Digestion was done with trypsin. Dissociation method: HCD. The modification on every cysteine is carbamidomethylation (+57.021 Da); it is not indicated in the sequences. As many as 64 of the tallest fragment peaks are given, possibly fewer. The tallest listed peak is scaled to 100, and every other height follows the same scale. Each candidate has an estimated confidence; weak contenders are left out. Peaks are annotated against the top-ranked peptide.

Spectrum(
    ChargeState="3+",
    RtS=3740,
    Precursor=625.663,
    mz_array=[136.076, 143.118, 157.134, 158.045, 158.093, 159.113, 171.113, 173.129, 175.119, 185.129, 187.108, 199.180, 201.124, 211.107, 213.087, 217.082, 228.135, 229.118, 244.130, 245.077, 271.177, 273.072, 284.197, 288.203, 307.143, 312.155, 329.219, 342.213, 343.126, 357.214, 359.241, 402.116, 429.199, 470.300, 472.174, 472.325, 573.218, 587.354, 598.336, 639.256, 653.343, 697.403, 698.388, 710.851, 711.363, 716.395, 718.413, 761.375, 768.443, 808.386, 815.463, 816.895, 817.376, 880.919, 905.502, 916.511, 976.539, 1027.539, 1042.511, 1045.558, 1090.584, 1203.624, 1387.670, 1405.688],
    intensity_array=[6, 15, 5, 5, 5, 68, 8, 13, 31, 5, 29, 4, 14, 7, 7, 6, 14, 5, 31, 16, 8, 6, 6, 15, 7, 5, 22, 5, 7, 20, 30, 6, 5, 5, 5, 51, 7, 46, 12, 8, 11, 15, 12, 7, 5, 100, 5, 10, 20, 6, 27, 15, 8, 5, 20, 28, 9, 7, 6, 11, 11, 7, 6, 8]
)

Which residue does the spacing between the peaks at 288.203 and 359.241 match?
The residue mass of alanine (A) is 71.037, which matches the gap of 71.038.

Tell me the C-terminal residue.
Arginine, symbol R.

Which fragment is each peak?
int(GI-CO) (143.118), int(IA-CO) (157.134), y1-NH3 (158.093), a2 (159.113), int(GI) (171.113), int(IS-CO) (173.129), y1 (175.119), int(IA) (185.129), b2 (187.108), int(IS) (201.124), int(VE-H2O) (211.107), int(ED-CO) (217.082), int(VE) (229.118), b3 (244.130), int(ED) (245.077), y2-NH3 (271.177), int(GII) (284.197), y2 (288.203), a4 (329.219), y3-NH3 (342.213), b4 (357.214), y3 (359.241), int(EDIA) (429.199), b5 (470.300), y4 (472.325), y5 (587.354), y6-H2O (698.388), b8-H2O (711.363), y6 (716.395), y7 (815.463), y8 (916.511), y9-H2O (1027.539), b11-H2O (1042.511), y9 (1045.558), y11 (1203.624), y13-H2O (1387.670), y13 (1405.688)

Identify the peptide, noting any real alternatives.
SVGIISDGTETVEDIAIR, 0.99
Likely also present: VQQTDSQNAHAVFYLR, charge 3, m/z 626.32; its peaks: b2 (228.135), y4 (598.336), y5 (697.403), y6 (768.443), y7 (905.502), y8 (976.539), y9 (1090.584)